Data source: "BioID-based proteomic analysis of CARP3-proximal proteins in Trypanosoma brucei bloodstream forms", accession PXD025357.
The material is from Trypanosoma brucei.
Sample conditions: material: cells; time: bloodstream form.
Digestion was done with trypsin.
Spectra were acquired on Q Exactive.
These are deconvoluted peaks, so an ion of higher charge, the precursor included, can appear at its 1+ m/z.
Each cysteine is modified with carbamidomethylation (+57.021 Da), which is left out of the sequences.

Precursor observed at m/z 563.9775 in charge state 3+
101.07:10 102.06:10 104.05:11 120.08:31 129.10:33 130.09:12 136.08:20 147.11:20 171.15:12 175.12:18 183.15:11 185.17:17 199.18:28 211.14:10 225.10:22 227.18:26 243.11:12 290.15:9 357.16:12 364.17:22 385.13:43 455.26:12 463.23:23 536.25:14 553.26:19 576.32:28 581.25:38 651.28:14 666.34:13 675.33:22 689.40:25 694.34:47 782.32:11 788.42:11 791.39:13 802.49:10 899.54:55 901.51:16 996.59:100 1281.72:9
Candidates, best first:
#1 SHCPVLPPLILVGCK [99%]
Modifications: only the fixed ones
Molecular formula: C76H128N20O19S2
Calculated monoisotopic mass: 1688.9106 Da
Precursor error: +0.0 ppm
Matched intensity: 70%
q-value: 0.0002
Taxon: Trypanosoma brucei
Precursor neutral mass: 1688.911 Da
Order not shown by the fragments: S1-H2, P4-V5, G13-C14
Assigned peaks: [(129.10, "y1-H2O"), (130.09, "y1-NH3"), (147.11, "y1"), (183.15, "internal-LP-CO"), (199.18, "internal-LI-CO"), (211.14, "internal-LP"), (225.10, "b2"), (227.18, "internal-LI"), (357.16, "internal-CPV"), (364.17, "y3"), (385.13, "b3"), (463.23, "y4"), (553.26, "a5"), (576.32, "y5"), (581.25, "b5"), (666.34, "a6"), (689.40, "y6"), (694.34, "b6"), (791.39, "b7"), (802.49, "y7"), (899.54, "y8"), (996.59, "y9")]